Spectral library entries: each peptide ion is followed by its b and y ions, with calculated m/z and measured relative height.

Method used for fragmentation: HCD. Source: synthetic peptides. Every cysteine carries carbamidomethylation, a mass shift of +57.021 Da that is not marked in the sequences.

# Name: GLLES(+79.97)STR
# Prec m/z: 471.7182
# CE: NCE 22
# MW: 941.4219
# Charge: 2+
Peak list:
171.113  38 = b2;
175.119  5 = y1;
276.167  11 = y2;
284.197  32 = b3;
386.665  100 = y6(2+);
413.239  9 = b4;
530.197  52 = y4;
659.240  62 = y5;
772.324  89 = y6

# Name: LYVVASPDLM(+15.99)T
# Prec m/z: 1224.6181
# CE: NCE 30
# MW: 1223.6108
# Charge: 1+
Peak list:
267.101  17 = y2;
277.155  27 = b2;
376.223  23 = b3;
380.185  13 = y3;
475.292  6 = b4;
546.329  4 = b5;
592.265  100 = y5;
633.361  4 = b6;
679.297  26 = y6;
750.334  4 = y7;
849.402  3 = y8

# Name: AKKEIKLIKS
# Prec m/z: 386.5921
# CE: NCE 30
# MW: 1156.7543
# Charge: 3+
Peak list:
106.050  83 = y1;
200.139  45 = b2;
230.660  7 = y4(2+);
234.145  100 = y2;
285.684  4 = b5(2+);
294.708  21 = y5(2+);
328.234  16 = b3;
347.229  33 = y3;
349.732  37 = b6(2+);
351.250  32 = y6(2+);
406.274  39 = b7(2+);
457.277  57 = b4;
460.313  53 = y4;
462.816  33 = b8(2+);
479.818  76 = y8(2+);
526.863  16 = b9(2+);
543.866  28 = y9(2+);
570.361  33 = b5;
588.408  38 = y5;
698.456  14 = b6;
701.492  11 = y6;
811.540  20 = b7;
830.535  19 = y7;
924.624  17 = b8;
958.630  5 = y8

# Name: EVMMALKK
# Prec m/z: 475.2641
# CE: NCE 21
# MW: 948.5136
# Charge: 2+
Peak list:
147.113  21 = y1;
229.118  47 = b2;
275.208  10 = y2;
295.688  2 = y5(2+);
360.159  8 = b3;
361.209  32 = y6(2+);
388.292  12 = y3;
410.743  16 = y7(2+);
459.329  35 = y4;
491.199  1 = b4;
562.236  4 = b5;
590.369  39 = y5;
675.320  5 = b6;
721.410  100 = y6;
803.415  4 = b7;
820.478  2 = y7

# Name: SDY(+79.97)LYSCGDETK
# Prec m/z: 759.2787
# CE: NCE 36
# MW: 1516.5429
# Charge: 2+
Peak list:
147.113  9 = y1;
203.066  17 = b2;
248.160  11 = y2;
377.203  7 = y3;
446.096  100 = b3;
492.230  2 = y4;
549.251  18 = y5;
559.180  11 = b4;
709.282  21 = y6;
796.314  60 = y7;
959.378  45 = y8;
1072.462  15 = y9

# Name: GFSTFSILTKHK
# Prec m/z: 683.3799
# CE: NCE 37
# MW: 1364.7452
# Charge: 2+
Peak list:
147.113  20 = y1;
205.097  100 = b2;
284.172  100 = y2;
292.129  25 = b3;
370.245  2 = y6(2+);
393.177  4 = b4;
412.267  31 = y3;
413.761  6 = y7(2+);
487.295  6 = y8(2+);
513.314  47 = y4;
537.819  4 = y9(2+);
540.245  4 = b5;
581.335  4 = y10(2+);
626.398  53 = y5;
739.482  25 = y6;
826.515  69 = y7;
973.583  35 = y8;
1074.631  14 = y9;
1161.663  18 = y10

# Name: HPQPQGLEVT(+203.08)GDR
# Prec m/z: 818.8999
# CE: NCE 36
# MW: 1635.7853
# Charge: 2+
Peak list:
175.119  18 = y1;
235.119  81 = b2;
347.167  3 = y3;
363.178  10 = b3;
525.259  4 = y8(2+);
637.815  4 = y10(2+);
651.294  1 = y4;
750.363  11 = y5;
879.405  5 = y6;
887.437  1 = b8;
992.490  2 = y7;
1049.511  11 = y8;
1177.570  4 = y9;
1274.622  100 = y10;
1402.681  13 = y11;
1499.734  9 = y12

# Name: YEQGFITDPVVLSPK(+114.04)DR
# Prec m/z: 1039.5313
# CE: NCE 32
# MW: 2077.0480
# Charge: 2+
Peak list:
175.119  6 = y1;
290.146  1 = y2;
293.113  10 = b2;
421.172  6 = b3;
478.193  6 = b4;
625.262  8 = b5;
629.337  17 = y4;
716.369  23 = y5;
738.346  3 = b6;
829.453  20 = y6;
839.393  1 = b7;
928.521  14 = y7;
954.420  2 = b8;
1027.589  3 = y8;
1124.642  100 = y9;
1239.669  18 = y10;
1340.717  37 = y11;
1453.801  16 = y12;
1600.869  3 = y13;
1657.891  6 = y14